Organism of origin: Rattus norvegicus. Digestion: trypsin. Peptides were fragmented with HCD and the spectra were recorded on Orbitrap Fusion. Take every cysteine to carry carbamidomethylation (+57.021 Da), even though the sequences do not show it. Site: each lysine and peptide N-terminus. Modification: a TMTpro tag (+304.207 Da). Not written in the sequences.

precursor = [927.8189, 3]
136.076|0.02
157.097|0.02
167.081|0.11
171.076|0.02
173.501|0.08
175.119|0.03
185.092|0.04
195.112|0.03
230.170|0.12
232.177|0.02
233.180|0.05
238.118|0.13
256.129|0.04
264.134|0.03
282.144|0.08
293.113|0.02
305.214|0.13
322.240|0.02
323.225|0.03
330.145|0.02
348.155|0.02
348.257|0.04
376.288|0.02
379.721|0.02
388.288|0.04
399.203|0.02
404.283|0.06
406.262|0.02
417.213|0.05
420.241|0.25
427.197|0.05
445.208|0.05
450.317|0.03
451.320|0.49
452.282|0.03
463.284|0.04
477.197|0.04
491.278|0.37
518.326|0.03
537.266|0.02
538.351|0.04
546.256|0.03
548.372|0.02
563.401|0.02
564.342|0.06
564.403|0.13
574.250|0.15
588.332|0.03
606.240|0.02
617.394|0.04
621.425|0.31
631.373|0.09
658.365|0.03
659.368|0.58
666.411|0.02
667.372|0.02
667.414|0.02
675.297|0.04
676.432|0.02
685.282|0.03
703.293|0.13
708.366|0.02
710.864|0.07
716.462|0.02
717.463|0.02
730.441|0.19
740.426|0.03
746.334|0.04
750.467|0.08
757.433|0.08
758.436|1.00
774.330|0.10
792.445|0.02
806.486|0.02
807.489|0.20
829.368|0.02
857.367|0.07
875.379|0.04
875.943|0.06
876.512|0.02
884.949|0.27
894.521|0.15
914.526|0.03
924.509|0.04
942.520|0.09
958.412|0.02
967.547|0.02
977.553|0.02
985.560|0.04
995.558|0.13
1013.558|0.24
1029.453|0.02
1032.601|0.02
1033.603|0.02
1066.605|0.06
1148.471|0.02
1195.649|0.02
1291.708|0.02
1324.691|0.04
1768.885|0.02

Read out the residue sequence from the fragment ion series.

The neutral mass is 2780.435 Da for the 3+ precursor at m/z 927.8189.

y ladder (C-terminus first), start = water + proton (19.018):
y1 451.320: +432.302 = K(+304.21)
y2 564.403: +113.083 = L/I
y3 621.425: +57.022 = G
y4 750.467: +129.042 = E
y5 807.489: +57.022 = G
y6 894.521: +87.032 = S
y8 1066.605: +172.084 = a gap (could be A + T, in either order)
y9 1195.649: +129.044 = E
y10 1324.691: +129.042 = E
y ion 1768.885: +444.194 = unidentified residues
Taking the last y ion from MH+ leaves 1012.56 = unidentified residues

b-ion ladder, read starting at the N-terminus, from a single proton (1.007):
b1 420.241: +419.234 = D with the terminal +304.21
b2 491.278: +71.037 = A
b3 588.332: +97.054 = P
b4 659.368: +71.036 = A
b5 758.436: +99.068 = V
b7 942.520: +184.084 = a gap (could be P + S, in either order)
b8 1013.558: +71.038 = A

That gives DAPAV[gap 184.084]A[gap 444.194]EE[gap 172.084]SGEGLK; these steps do not settle the rest. L stands for leucine or isoleucine, which have the same mass.

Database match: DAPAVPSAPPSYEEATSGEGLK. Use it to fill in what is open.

184.084 = PS (calculated 184.085)
444.194 = PPSY (calculated 444.201)
172.084 = AT (calculated 172.085)
Its calculated mass is 2780.437 Da, and the precursor gives 2780.435.

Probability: 99%
Identified fragments: 758.436 b5+, 659.368 b4+, 451.320 y1+, 491.278 b2+, 621.425 y3+, 884.949 y14++, 420.241 b1+, 1013.558 b8+, 807.489 y5+, 730.441 a5+, 894.521 y6+, 574.250 int. PPSYE, 703.293 int. PPSYEE, 305.214 cleaved tag, 238.118 int. PSA-H2O, 564.403 y2+, 167.081 int. PS-H2O, 631.373 a4+, 942.520 b7+, 750.467 y4+, 282.144 int. PPS, 875.943 y14-H2O++, 1066.605 y8+, 445.208 int. PPSY, 477.197 int. PSYE, 185.092 int. PS, 463.284 a2+, 256.129 int. PSA, 985.560 a8+, 924.509 b7-H2O+, 1324.691 y10+, 264.134 int. PPS-H2O, 740.426 b5-H2O+, 195.112 int. PP, 588.332 b3+, 914.526 a7+, 1195.649 y9+, 1768.885 y14+, 876.512 y6-H2O+, 330.145 int. PSY-H2O, 537.266 int. PSAPPS, 136.076 imm. Y, 293.113 int. YE, 348.155 int. PSY, 157.097 int. PS-CO, 606.240 int. PSYEE, 977.553 y7-H2O+